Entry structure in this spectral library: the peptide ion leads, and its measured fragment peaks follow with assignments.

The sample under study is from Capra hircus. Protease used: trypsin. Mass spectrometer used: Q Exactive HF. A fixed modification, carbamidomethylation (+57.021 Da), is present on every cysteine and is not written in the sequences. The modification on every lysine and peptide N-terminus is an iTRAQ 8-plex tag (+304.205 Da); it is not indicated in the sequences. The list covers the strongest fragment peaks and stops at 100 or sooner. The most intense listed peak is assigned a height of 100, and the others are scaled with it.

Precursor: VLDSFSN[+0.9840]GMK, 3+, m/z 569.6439
102.055 3
103.054 5
104.053 32 immonium M
110.071 9
127.050 2
129.102 7
130.086 4
133.043 3
136.076 3
139.086 3
141.093 9
141.102 10
143.104 7
145.061 8 int(N[+0.9840]G-28)
145.100 21
147.109 21
149.116 2
153.108 13
157.061 4
159.104 5
161.074 3
162.091 2
163.111 7
165.118 3
173.056 4 int(N[+0.9840]G)
175.072 4 int(DS-28)
181.618 3
185.056 6 int(DS-18)
186.087 2
187.126 2
188.110 2
188.146 2
191.106 3
201.124 2 int(LD-28)
201.181 38
203.067 9 int(DS)
203.184 16
205.190 3
207.113 16 int(SF-28)
210.088 4
215.120 4
217.097 2 int(SF-18)
219.192 29
221.194 13
223.202 3
227.425 3
229.118 9 int(LD)
233.132 4
235.108 6 int(SF)
242.077 2 int(SN[+0.9840]G-18)
259.186 2
260.087 5 int(SN[+0.9840]G)
267.678 2
291.681 3 y2^2
297.119 9
298.140 6
304.130 4
304.225 4
305.209 27 intact tag
315.130 5
322.139 2 int(SFS)
332.126 2
345.196 2
364.174 2
376.284 14 a1
388.283 2
403.276 6
404.278 100 b1
418.296 2
420.237 2
431.258 2
439.205 2
445.254 3
450.313 5
451.315 78 y1
489.369 4 a2
495.775 2
508.333 3
517.362 26 b2
534.389 3
581.333 2
582.355 20 y2
631.389 4
632.389 64 b3
639.377 24 y3
657.424 2
668.366 2
691.428 10 a4
701.411 34 b4-18
718.425 3
719.421 37 b4
736.390 3 y4-18
754.403 12 y4
820.484 3
823.415 4
838.497 5 a5
841.435 10 y5
848.485 5 b5-18
866.491 5 b5
935.509 3 b6-18
Probability correct: 99%

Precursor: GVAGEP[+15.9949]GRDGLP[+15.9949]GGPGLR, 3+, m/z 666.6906
102.055 12 immonium E
110.071 12
112.087 10 immonium R-17
129.102 11
139.087 10
141.093 10
143.082 5 int(P[+15.9949]G-28)
145.100 8
147.110 15
149.117 9
155.081 10 int(GP)
157.096 14
158.092 13 y1-17
159.104 16
163.111 10
171.076 11 int(P[+15.9949]G)
175.119 68 y1
201.183 27
203.184 21
205.191 22
219.193 14
221.194 11
223.202 8
228.098 8 int(P[+15.9949]GG)
228.134 6 int(VAG)
258.109 5 int(AGE)
271.178 5 y2-17
285.155 9
305.208 8
310.151 14
335.188 10 y7^2
362.230 40 b1
382.170 5 int(P[+15.9949]GGPG)
425.177 8
425.252 16 y4-17
433.304 15 a2
442.279 9 y4
451.318 5
461.299 34 b2
467.263 12
482.197 6
482.274 6 y5-17
495.255 7 int(P[+15.9949]GGPGL)
499.297 8 y5
531.795 5
532.338 15 b3
556.321 13 y6
567.290 7
580.301 5 b9^2
584.313 5 y12^2
589.359 16 b4
609.330 8
632.329 10 y13-17^2
640.840 72 y13^2
651.359 9
652.337 15 y7-17
669.368 68 y7
690.410 12 a5
718.399 30 b5
733.873 11 y15^2
758.373 5
764.909 6
769.393 24 y16^2
769.883 14 b14-18^2
774.883 5
778.903 21 b14^2
782.449 6 y8
783.413 6
818.917 12 y17^2
819.428 6
838.428 7
839.474 59 y9
847.435 100 b16-17^2
855.400 7
855.934 8 b16^2
888.444 6
889.446 8
890.442 11
907.968 7
916.480 8
919.471 8
920.479 8
925.481 22
928.485 12
954.502 20 y10
955.489 5
993.473 7
997.505 8
1025.491 7
1028.531 5
1042.452 15
1078.564 5
1150.603 6 y12-17
1252.605 6
1263.648 31 y13-17
1406.684 5
1449.703 6 y15-17
1491.759 7
1520.748 6 y16-17
1677.857 5
Probability correct: 90%

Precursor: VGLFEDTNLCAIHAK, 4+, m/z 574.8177
101.071 8
102.055 23 immonium E
103.054 5
110.071 58 immonium H
110.647 5
133.043 12 immonium C(cam)
136.076 20
139.087 8
141.092 23
143.105 4
145.100 11
147.109 38
149.117 5
150.672 4
153.108 14
157.097 9
159.104 12
162.368 4
163.112 9
171.174 5
171.267 6
175.119 13
183.113 5
191.106 5
199.072 6
200.139 5
201.181 24
203.183 31
205.191 13
209.104 6
216.098 10
217.082 10
219.192 24
221.195 36
223.202 8
226.081 4
227.103 7
227.422 7
232.074 9
249.124 11
274.123 5
277.118 11
285.120 5
288.203 7
304.221 6
305.207 30 intact tag
323.219 15
330.209 27 y3^2
345.158 8 int(LCA)
362.229 8
369.259 5
386.752 6 y4^2
388.283 4
394.244 5
404.276 49 b1
411.229 6
425.793 6
439.221 8
440.272 7
451.313 53 y1
452.325 6
461.297 100 b2
475.317 7
502.287 9 y6^2
518.836 7
522.350 42 y2
546.386 24 a3
547.380 12
558.822 6 y7^2
622.375 6
659.408 27 y3
704.366 5
705.422 5
721.455 13 b4
723.437 5
843.528 9 y5
1003.569 6 y6
2279.534 6
Probability correct: 99%